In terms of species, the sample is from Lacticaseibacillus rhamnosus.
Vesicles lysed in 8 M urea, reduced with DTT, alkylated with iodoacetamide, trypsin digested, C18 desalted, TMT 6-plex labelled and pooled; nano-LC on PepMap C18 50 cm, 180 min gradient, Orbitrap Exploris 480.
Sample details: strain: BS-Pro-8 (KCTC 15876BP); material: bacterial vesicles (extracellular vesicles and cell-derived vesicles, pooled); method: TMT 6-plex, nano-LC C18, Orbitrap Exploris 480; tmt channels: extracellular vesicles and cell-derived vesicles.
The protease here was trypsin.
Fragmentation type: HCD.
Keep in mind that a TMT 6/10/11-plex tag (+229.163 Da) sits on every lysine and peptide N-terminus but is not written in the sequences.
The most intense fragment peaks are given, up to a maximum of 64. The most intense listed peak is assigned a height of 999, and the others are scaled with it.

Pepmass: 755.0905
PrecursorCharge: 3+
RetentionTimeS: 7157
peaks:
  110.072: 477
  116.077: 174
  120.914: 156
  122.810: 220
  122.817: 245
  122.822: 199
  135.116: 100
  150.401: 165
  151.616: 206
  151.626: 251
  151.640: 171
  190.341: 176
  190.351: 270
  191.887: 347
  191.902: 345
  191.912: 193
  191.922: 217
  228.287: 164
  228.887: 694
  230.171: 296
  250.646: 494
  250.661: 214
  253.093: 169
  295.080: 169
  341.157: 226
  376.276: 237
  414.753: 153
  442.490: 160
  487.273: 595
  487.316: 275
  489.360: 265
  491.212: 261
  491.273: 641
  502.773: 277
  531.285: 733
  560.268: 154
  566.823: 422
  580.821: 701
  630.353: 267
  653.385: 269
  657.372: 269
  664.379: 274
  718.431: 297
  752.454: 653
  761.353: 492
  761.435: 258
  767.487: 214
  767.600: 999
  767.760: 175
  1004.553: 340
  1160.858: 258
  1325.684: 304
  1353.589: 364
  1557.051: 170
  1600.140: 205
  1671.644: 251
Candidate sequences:
- FYLVHN[+0.9840]GVVTNANDLK [80%]
Explained peaks:
376.276 y(1)
489.360 y(2)
718.431 y(4)
653.385 b(3)
752.454 b(4)
502.773 b(6) 2+
531.285 b(7) 2+
580.821 b(8) 2+
630.353 b(9) 2+
110.072 Imm-H
230.171 cleaved tag